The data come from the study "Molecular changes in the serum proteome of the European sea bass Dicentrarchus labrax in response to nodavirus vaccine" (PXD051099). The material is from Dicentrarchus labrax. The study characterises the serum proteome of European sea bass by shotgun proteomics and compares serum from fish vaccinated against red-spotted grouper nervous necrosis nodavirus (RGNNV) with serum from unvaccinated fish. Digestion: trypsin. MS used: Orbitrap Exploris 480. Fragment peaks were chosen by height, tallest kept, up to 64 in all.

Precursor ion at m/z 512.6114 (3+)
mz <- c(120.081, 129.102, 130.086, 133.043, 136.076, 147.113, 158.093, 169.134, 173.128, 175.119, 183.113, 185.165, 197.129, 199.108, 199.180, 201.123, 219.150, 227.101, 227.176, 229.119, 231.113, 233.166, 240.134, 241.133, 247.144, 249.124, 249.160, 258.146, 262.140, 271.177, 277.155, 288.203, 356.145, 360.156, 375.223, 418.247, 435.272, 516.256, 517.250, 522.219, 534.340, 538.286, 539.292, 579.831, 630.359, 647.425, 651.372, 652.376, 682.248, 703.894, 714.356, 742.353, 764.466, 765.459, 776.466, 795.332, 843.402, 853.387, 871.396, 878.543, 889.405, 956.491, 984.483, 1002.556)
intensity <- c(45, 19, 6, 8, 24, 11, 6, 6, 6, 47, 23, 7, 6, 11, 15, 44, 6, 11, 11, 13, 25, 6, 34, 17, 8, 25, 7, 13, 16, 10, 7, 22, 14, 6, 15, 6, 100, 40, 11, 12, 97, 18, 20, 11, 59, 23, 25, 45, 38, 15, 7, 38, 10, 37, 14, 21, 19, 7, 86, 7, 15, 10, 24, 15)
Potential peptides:
  EFTRPEEIVFLR, secure
Modifications: none
Molecular formula: C71H110N18O20
Theoretical neutral mass: 1534.8144 Da
Error: -1.3 ppm
Share of listed intensity explained: 55%
Bonds covered: 10 of 11
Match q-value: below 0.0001
Precursor neutral mass: 1534.812 Da
Order not fixed by the main ion series: P5-E6
Matched peaks: 175.12: y1, 288.20: y2, 435.27: y3, 534.34: y4, 647.43: y5, 776.47: y6, 1002.56: y8, 579.83: y9²⁺, 630.36: y10²⁺, 703.89: y11²⁺, 889.41: b7, 158.09: y1-NH3, 271.18: y2-NH3, 418.25: y3-NH3, 360.16: b3-H2O, 516.26: b4-H2O, 742.35: b6-H2O, 871.40: b7-H2O, 984.48: b8-H2O, 249.12: a2, 199.11: PE-CO internal, 219.15: VF-CO internal, 227.10: PE internal, 247.14: VF internal, 356.15: PEE internal, 120.08: imm F
Further peaks fit a co-eluting peptide: GSLIIYLDK (2+, m/z 511.30): 147.11: y1, 258.15: b3, 262.14: y2, 375.22: y3, 538.29: y4, 651.37: y5